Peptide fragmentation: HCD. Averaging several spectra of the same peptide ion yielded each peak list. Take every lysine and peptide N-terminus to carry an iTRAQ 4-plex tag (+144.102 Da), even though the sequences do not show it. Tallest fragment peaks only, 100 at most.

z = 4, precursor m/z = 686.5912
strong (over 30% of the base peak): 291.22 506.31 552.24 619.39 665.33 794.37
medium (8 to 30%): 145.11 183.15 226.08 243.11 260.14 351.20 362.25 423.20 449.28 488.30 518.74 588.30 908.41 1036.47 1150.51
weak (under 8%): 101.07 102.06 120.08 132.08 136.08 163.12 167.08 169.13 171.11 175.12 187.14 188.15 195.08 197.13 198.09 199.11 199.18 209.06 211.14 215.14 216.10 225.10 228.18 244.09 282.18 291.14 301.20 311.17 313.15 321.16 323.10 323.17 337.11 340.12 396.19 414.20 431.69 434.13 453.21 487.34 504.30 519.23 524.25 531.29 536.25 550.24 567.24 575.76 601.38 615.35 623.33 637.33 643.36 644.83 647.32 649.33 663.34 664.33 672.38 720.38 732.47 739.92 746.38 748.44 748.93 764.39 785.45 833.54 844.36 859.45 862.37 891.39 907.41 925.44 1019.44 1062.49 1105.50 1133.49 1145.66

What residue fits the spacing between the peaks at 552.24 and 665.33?
For a gap of 113.09, the match is leucine or isoleucine (L/I), with residue mass 113.08.

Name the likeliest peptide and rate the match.
DYEIENQNPLAS[Phospho]PTNTLLGSAK (good, 95%)

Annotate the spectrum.
101.07: imm Q
102.06: imm E
136.08: imm Y
145.11: intact tag
171.11: int. LG
183.15: int. PL-CO
187.14: int. TL-CO
197.13: int. TL-H2O
198.09: int. TN-H2O
199.11: int. PT
211.14: int. PL
215.14: int. TL
216.10: int. TN
226.08: int. EN-H2O
243.11: int. NQ
244.09: int. EN
260.14: b1+
282.18: int. PLA
291.22: y1+
301.20: y5-H2O++
313.15: int. PTN
362.25: y2+
414.20: int. PTNT
423.20: b2+
449.28: y3+
488.30: y4-H2O+
506.31: y4+
524.25: a3+
552.24: b3+
601.38: y5-H2O+
619.39: y5+
637.33: a4+
643.36: y12-H3PO4++
647.32: b4-H2O+
665.33: b4+
732.47: y6+
748.44: y14-H3PO4++
794.37: b5+
891.39: b6-NH3+
908.41: b6+
1019.44: b7-NH3+
1036.47: b7+
1133.49: b8-NH3+
1145.66: y10+
1150.51: b8+